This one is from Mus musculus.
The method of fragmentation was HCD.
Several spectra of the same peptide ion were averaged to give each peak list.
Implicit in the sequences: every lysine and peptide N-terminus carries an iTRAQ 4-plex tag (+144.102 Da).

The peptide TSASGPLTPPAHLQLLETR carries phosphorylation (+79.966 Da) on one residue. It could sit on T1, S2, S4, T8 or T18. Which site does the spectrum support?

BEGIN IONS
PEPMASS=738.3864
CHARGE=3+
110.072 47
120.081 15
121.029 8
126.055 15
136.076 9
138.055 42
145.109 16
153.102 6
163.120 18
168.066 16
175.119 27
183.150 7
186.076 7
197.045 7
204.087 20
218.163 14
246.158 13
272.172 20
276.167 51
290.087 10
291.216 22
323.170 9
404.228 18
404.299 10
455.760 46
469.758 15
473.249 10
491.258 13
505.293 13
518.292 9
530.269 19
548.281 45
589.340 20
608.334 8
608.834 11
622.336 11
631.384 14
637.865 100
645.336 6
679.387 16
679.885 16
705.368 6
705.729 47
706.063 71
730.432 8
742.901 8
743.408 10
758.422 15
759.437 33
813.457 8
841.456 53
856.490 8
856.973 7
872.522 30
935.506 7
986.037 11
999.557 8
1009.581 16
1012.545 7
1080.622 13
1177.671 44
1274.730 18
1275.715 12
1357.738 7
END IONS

There is a fit between b4 at 491.258, b5 at 548.281 and b7 at 758.422 and T8, and none between b4 at 491.258, b5 at 548.281 and b7 at 758.422 and S4. The observation of b3 at 404.228, b5 at 548.281 and b7 at 758.422 is consistent with T8 and inconsistent with S2. A modification at T8 accounts for b3 at 404.228, b5 at 548.281 and b7 at 758.422, whereas one at T1 does not. TSASGPLT[+79.9663]PPAHLQLLETR, modified at T8.

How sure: confident, 99%
Peak annotations: 110.072 imm(H); 145.109 cleaved tag; 175.119 y1; 218.163 a1; 246.158 b1; 276.167 y2; 404.228 b3; 473.249 b4-H2O; 491.258 b4; 505.293 y8²⁺; 518.292 y4; 530.269 b5-H2O; 548.281 b5; 589.340 y10²⁺; 622.336 b12-H3PO4²⁺; 631.384 y5; 637.865 y11²⁺; 645.336 b6; 679.387 y12-H3PO4²⁺; 679.885 y12-H3PO4²⁺+i; 705.729 precursor-H3PO4³⁺; 706.063 precursor-H3PO4³⁺+i; 730.432 a7; 742.901 b14-H3PO4²⁺; 743.408 b14-H3PO4²⁺+i; 758.422 b7; 759.437 y6; 841.456 b8-H3PO4; 872.522 y7; 935.506 y18-H3PO4²⁺; 1009.581 y8; 1080.622 y9; 1177.671 y10; 1274.730 y11; 1275.715 y11+i